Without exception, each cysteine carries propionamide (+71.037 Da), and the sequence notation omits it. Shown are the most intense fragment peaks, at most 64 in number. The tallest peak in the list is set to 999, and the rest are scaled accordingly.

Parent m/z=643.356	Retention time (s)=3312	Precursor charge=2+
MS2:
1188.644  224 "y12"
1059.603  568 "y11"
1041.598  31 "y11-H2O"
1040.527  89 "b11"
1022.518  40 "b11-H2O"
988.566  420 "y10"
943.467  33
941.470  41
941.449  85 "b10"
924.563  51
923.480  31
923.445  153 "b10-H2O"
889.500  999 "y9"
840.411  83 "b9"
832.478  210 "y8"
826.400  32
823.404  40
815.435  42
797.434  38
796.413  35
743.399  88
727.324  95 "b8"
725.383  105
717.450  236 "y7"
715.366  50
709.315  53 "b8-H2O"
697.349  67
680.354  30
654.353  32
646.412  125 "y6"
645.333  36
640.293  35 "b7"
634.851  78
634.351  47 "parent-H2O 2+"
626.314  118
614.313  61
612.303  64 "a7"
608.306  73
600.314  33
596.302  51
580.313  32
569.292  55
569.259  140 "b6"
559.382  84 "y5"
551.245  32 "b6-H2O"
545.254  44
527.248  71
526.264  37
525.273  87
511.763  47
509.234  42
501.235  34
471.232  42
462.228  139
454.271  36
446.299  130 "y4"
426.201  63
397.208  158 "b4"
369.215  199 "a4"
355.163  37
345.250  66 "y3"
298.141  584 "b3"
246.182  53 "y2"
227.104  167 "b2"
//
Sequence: PEAVGDASLTVVK - almost certain, 99%
Modifications: none; Molecular formula: C56H96N14O20; Theoretical neutral mass: 1284.6925 Da; Explained intensity: 73%; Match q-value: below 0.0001; From protein: Versican core protein (VCAN, P13611); Residues: 107-119; Organism: Homo sapiens; Peptide ends: one end was not made by the enzyme; Order not shown by the fragments: V12-K13

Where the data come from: Sample source (organism): Homo sapiens. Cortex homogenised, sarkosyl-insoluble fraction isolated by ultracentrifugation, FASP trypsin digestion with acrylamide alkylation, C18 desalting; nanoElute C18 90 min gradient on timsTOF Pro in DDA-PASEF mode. The sample: material: cerebral cortex; clinical group: Alzheimer disease; extract: sarkosyl-insoluble fraction. The protein sample was treated with trypsin for digestion. Measured on timsTOF Pro.